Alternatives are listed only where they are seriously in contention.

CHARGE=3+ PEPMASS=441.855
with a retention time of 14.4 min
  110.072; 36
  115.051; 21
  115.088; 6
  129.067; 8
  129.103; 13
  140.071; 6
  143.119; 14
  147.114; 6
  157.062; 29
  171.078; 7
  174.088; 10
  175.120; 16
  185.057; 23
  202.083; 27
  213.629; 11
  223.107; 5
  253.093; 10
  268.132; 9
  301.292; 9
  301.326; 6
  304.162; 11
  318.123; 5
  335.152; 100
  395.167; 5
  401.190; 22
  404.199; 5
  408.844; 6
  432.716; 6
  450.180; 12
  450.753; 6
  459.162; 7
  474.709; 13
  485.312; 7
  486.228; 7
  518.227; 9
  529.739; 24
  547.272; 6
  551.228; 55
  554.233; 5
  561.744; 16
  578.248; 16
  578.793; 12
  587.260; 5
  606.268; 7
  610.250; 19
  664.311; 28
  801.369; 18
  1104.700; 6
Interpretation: SNSSM(ox)HITDC(cam)R
Assignment confidence: firm
Mods: oxidation on M5 and carbamidomethylation on C10
Elemental formula: C49H82N18O21S2
Monoisotopic mass: 1322.5343 Da
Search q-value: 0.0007
Order not shown by the fragments: S1-N2
Ions assigned: y1 175.120; y2 335.152; y3 450.180; y4 551.228; y5 664.311; y6 801.369; y6^2 401.190; y7^2 474.709; y8^2 518.227; y9^2 561.744; b2 202.083; y2-NH3 318.123; y8-CH4SO^2 486.228; y9-CH4SO^2 529.739; y10-NH3^2 610.250; b2-NH3 185.057; a2 174.088; internal SSM(ox)H 459.162; H immonium 110.072

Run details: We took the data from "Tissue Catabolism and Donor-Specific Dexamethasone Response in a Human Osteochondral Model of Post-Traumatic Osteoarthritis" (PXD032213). The sample derives from Homo sapiens. Sample conditions: material: explant culture medium; clinical group: normal (Collins grade 0-1); treatment: no treatment; time: pooled medium days 3-21; medium: low-glucose phenol red-free DMEM. The digesting enzyme was trypsin. The fragmentation method was HCD, and the measurements were made on Q Exactive HF-X.